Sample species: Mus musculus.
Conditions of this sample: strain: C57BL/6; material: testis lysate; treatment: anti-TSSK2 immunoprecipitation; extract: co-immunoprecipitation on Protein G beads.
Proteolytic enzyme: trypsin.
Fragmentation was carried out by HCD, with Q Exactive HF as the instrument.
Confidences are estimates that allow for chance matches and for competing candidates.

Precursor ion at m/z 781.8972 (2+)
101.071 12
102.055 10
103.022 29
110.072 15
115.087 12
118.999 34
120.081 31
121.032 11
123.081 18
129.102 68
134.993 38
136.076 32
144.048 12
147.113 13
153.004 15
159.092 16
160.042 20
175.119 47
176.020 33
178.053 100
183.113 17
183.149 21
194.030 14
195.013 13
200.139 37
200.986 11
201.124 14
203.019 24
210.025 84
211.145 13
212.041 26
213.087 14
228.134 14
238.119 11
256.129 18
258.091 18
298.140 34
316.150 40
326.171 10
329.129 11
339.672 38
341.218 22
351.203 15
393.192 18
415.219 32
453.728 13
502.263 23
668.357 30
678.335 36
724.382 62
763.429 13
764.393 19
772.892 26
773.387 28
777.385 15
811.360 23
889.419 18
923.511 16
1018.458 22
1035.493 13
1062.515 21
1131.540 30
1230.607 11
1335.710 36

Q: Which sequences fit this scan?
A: DSIVLELDREMSR [secure, 99%]

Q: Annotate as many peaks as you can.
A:
* 102.055 = immonium E
* 175.119 = y1+
* 298.140 = b3-H2O+
* 316.150 = b3+
* 393.192 = y3+
* 415.219 = b4+
* 453.728 = y7++
* 678.335 = y5+
* 724.382 = y12++
* 772.892 = p-H2O++
* 773.387 = p-NH3++
* 889.419 = y7-NH3+
* 1018.458 = y8-NH3+
* 1035.493 = y8+
* 1131.540 = y9-NH3+
* 1230.607 = y10-NH3+

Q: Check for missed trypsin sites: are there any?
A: missed=1; after R9.

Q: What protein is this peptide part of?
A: Coatomer subunit epsilon (Cope, O89079), residues 98 to 110.